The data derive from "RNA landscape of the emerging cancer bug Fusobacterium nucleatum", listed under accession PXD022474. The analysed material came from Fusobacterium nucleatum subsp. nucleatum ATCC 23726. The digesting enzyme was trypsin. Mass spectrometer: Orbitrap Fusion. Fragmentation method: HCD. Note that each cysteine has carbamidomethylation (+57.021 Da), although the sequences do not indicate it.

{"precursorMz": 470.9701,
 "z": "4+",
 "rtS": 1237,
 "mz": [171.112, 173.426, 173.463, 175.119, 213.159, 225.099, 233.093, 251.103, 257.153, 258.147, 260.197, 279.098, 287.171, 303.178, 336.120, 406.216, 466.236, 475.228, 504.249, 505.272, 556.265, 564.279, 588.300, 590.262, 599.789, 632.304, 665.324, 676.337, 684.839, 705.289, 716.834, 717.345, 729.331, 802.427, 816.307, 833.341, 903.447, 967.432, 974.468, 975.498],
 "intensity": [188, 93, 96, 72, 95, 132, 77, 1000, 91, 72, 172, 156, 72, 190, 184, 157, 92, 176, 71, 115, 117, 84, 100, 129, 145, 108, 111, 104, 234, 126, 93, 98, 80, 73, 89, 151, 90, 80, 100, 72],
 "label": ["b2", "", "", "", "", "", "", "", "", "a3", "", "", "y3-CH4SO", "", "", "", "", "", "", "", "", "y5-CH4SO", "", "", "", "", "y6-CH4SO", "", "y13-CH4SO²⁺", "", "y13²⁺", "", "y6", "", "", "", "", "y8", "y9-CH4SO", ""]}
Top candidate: AVDYGLSHATHTYNGM[Oxidation]K (confidence 90%)
Theoretical neutral mass: 1879.8523 Da; Matched intensity: 20%; Bonds covered: 4 of 16; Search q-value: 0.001; Protein's organism: Fusobacterium nucleatum; Measured neutral mass: 1879.851 Da